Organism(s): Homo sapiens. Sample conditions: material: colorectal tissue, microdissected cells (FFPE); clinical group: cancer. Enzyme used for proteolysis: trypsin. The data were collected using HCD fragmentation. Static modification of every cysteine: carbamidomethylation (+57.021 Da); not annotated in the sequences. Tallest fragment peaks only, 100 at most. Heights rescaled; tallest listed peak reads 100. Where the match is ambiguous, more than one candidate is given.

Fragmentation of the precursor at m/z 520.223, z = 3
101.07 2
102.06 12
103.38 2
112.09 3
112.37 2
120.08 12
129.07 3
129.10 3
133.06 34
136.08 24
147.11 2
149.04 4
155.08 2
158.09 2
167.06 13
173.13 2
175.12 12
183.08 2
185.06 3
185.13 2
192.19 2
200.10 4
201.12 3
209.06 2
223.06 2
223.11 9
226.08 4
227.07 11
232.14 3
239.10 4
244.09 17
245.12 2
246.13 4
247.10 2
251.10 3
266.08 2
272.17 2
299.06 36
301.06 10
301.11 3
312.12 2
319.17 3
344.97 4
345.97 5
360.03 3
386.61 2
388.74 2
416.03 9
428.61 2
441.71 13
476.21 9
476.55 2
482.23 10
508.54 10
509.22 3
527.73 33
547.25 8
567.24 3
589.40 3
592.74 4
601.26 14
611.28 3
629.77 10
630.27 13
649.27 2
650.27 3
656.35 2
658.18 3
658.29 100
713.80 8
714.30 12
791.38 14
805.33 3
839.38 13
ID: DQGGFGDRN(+0.98)EYGSR [secure]
PTMs: deamidation on N9
Share of listed intensity explained: 52%
Bonds covered: 9 of 13
Precursor neutral mass: 1557.647 Da
Stretches of unproven order: D1-Q2, G6-D7, R8-N9, G12-S13
Annotated peaks: 101.07 (Q immonium) | 102.06 (E immonium) | 112.09 (R-NH3 immonium) | 120.08 (F immonium) | 136.08 (Y immonium) | 158.09 (y1-NH3+) | 175.12 (y1+) | 226.08 (b2-H2O+) | 227.07 (b2-NH3+) | 244.09 (b2+) | 245.12 (y2-NH3+) | 301.11 (b3+) | 319.17 (y3+) | 441.71 (y7++) | 482.23 (y4+) | 527.73 (y9++) | 601.26 (y10++) | 611.28 (y5+) | 629.77 (y11++) | 630.27 (y11++ isotope) | 658.29 (y12++) | 713.80 (y13-NH3++)